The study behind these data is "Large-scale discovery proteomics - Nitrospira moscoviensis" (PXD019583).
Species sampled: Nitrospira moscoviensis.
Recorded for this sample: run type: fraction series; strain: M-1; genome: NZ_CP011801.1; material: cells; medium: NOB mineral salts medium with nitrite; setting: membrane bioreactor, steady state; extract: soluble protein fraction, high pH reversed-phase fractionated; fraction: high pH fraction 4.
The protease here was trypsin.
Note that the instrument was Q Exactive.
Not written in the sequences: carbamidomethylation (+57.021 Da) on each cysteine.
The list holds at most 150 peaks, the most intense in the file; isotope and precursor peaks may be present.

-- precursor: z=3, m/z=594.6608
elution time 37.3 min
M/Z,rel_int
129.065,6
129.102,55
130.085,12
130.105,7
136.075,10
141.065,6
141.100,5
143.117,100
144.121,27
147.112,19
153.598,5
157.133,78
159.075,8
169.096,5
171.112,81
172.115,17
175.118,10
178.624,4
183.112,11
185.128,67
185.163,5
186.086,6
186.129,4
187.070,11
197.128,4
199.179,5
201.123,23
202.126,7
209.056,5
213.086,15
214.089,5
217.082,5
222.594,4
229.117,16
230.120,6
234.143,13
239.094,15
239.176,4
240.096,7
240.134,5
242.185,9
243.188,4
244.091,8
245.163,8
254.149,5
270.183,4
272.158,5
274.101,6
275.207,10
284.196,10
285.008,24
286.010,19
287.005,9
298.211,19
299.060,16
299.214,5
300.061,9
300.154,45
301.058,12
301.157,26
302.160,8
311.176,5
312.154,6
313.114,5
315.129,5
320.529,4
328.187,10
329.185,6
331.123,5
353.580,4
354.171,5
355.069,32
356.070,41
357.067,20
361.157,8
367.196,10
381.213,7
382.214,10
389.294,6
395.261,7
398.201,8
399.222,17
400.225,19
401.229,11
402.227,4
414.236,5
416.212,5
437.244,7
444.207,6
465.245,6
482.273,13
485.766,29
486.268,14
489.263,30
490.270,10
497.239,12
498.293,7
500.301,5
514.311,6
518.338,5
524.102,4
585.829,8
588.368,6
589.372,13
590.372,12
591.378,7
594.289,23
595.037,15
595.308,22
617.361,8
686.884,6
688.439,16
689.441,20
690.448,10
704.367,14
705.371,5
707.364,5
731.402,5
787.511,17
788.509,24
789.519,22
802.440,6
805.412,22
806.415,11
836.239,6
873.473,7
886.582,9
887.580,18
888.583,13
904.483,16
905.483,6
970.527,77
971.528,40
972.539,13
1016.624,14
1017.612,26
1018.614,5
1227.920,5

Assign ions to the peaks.
147.112: y1; 234.143: y2; 489.263: y5; 617.361: y6; 731.402: y7; 802.440: y8; 873.473: y9; 437.244: y9^2; 970.527: y10; 485.766: y10^2; 585.829: y12^2; 707.364: y15^2; 185.128: b2; 298.211: b3; 129.102: y1-H2O; 130.085: y1-NH3; 686.884: b15-H2O^2; 157.133: a2; 186.086: int. AGG; 240.134: int. PAA; 244.091: int. GGE; 274.101: int. GES; 315.129: int. AGGE; 331.123: int. GGES; 482.273: int. PAANK; 130.105: y1-H2O+i; 186.129: b2+i; 299.214: b3+i; 486.268: y10^2+i; 490.270: y5+i; 971.528: y10+i; 972.539: y10+2i

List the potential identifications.
ALLAGGESLPAANKPASSK
How sure: 0.99
Runners-up: none close